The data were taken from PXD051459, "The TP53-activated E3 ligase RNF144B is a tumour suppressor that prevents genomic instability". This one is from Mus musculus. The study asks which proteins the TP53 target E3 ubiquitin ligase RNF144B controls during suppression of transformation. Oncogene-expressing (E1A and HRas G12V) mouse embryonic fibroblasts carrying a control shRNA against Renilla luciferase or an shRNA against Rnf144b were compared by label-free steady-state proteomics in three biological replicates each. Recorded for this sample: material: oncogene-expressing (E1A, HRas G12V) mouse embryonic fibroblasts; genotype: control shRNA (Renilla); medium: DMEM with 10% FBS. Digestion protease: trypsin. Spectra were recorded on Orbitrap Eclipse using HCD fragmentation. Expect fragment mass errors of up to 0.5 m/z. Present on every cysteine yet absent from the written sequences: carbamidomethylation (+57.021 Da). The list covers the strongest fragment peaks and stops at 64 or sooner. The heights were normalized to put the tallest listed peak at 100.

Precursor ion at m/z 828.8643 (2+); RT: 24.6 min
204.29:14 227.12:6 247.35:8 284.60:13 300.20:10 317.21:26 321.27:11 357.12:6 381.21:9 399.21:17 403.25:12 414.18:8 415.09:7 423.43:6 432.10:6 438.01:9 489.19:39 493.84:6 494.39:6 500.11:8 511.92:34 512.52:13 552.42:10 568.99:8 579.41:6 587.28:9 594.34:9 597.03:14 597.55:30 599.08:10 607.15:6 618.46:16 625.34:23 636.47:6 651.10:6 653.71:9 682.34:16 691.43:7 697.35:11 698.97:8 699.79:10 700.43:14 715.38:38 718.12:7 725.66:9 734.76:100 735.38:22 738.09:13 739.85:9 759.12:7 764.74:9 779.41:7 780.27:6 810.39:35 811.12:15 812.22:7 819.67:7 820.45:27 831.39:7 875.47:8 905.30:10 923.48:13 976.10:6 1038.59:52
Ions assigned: y3 (321.27), b4 (357.12), y6 (594.34), y13++ (651.10), y15++ (734.76), y10 (923.48), y11 (1038.59)
Best hit: STPAMMN(+0.98)GQGSTTASSK [very weak]
Neutral mass: 1655.714 Da